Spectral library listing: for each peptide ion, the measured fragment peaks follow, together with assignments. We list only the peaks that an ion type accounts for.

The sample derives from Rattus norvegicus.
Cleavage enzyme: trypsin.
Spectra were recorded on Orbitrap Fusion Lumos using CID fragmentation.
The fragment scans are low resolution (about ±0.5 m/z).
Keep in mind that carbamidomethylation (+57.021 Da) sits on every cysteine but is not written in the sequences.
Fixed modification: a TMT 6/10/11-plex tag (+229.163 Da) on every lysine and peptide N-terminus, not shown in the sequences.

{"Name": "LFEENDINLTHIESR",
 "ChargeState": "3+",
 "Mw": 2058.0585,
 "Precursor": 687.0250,
 "x": [262.2, 321.3, 343.2, 371.7, 374.7, 391.2, 428.3, 485.3, 489.3, 490.2, 504.3, 541.8, 619.3, 641.3, 642.3, 656.5, 659.4, 710.1, 720.9, 742.4, 743.4, 748.4, 749.3, 769.4, 778.5, 835.0, 855.4, 856.3, 859.1, 862.4, 899.6, 943.0, 951.6, 952.6, 969.5, 970.5, 977.5, 978.5, 1090.5, 1204.7, 1317.7, 1418.7],
 "relInt": [26, 7, 8, 7, 5, 11, 8, 14, 14, 16, 24, 31, 19, 43, 9, 9, 17, 6, 6, 54, 7, 22, 5, 14, 18, 15, 23, 8, 6, 6, 100, 11, 8, 5, 54, 9, 73, 16, 15, 17, 6, 9],
 "annotation": ["y2+", "y5++", "b1+", "y6++", "b4++", "y3+", "y7++", "y8++", "b6++", "b2+", "y4+", "y9++", "b3+", "y5+", "y5+ isotope", "y11++", "b9++", "b10++", "y12++", "y6+", "y6+ isotope", "b4+", "b4+ isotope", "b11-H2O++", "b11++", "b12++", "y7+", "y7+ isotope", "y14++", "b5+", "b13++", "b14++", "y8-H2O+", "y8-H2O+ isotope", "y8+", "y8+ isotope", "b6+", "b6+ isotope", "b7+", "b8+", "b9+", "b10+"]}
Probability correct: 0.99

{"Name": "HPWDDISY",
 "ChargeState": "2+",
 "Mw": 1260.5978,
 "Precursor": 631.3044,
 "x": [269.2, 367.2, 440.7, 497.3, 540.8, 650.4, 765.4, 880.3, 895.4, 993.5],
 "relInt": [13, 23, 76, 65, 100, 9, 10, 25, 19, 44],
 "annotation": ["y2+", "b1+", "b5++", "y4+", "b7++", "b3+", "b4+", "b5+", "y7+", "b6+"]}
Probability correct: 0.95